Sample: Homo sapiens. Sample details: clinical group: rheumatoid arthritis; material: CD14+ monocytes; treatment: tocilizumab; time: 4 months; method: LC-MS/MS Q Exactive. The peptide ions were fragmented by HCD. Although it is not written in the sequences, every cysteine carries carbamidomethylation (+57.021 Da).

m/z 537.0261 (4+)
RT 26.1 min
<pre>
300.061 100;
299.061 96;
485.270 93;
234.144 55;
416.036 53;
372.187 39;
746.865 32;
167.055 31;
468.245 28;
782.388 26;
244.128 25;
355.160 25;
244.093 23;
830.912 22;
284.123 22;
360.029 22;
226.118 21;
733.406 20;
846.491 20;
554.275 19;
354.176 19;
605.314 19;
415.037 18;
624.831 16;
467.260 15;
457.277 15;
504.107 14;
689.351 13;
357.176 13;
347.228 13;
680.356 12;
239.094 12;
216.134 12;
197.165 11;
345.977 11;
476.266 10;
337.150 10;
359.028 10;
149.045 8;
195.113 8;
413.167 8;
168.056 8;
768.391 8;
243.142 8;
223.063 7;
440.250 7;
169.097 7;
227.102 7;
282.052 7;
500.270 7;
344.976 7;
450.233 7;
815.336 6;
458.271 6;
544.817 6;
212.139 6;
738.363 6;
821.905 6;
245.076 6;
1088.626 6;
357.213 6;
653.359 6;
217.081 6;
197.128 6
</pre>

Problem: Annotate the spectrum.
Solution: {"169.097": "PA internal", "216.134": "a2", "217.081": "DE-CO internal", "226.118": "b2-H2O", "227.102": "b2-NH3", "234.144": "y2", "243.142": "b4^2+", "244.093": "DQ internal", "244.128": "b2", "245.076": "DE internal", "284.123": "PAD internal", "347.228": "y3", "354.176": "b3-H2O", "355.160": "b3-NH3", "357.176": "DQL internal", "372.187": "b3", "413.167": "PADE internal", "457.277": "a4", "467.260": "b4-H2O", "468.245": "b4-NH3", "476.266": "y4", "485.270": "b4", "500.270": "LKEE internal", "544.817": "y9^2+", "554.275": "y14^3+", "605.314": "y5", "624.831": "y10^2+", "653.359": "b6", "680.356": "y11-H2O^2+", "689.351": "y11^2+", "733.406": "y6", "746.865": "y12^2+", "768.391": "b7", "782.388": "y13^2+", "821.905": "y14-H2O^2+", "830.912": "y14^2+", "846.491": "y7", "1088.626": "y9"}

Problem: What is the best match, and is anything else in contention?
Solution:
1. KDQLPADECNKLKEEISK, 0.99

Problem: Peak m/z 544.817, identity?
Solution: m/z 544.817 is identified as y9^2+, representing the last 9 residues (NKLKEEISK), charge 2+.